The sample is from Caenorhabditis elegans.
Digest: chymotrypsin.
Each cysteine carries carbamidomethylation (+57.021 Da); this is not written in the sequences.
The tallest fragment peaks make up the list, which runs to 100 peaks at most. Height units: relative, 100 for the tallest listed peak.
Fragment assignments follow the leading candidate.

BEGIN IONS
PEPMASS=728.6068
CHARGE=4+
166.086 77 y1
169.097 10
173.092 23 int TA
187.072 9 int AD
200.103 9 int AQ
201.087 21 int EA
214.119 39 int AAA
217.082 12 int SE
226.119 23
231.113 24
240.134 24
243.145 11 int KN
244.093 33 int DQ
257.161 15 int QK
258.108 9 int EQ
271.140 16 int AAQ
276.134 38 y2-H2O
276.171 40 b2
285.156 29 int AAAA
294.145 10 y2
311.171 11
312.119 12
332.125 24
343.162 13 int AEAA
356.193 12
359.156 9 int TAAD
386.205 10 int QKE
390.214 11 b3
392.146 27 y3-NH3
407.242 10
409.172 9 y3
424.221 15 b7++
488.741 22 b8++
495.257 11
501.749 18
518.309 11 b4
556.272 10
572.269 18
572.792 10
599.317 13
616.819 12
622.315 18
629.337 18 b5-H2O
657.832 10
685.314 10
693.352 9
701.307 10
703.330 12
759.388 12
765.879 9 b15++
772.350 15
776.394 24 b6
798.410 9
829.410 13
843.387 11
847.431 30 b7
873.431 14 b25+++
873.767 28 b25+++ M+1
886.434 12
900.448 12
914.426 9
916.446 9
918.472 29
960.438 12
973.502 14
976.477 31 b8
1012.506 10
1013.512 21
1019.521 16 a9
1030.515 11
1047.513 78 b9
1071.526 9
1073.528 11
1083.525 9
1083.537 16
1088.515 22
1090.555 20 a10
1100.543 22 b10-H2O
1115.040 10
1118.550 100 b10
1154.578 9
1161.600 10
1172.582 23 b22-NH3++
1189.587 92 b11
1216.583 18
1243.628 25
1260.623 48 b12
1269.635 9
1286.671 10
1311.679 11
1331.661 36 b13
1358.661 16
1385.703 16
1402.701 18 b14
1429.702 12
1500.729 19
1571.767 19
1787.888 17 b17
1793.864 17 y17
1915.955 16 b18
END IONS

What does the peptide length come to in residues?
The peptide is 27 residues long.

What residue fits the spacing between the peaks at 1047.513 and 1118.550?
The match is alanine (A): gap 71.037, residue mass 71.037.

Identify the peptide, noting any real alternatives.
1) FKNKEEAEAAAAAAQKEQKSETAADQF (near certain, 99%)

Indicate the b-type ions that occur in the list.
b2, b3, b4, b6, b7, b8, b9, b10, b11, b12, b13, b14, b15, b17, b18 and b25.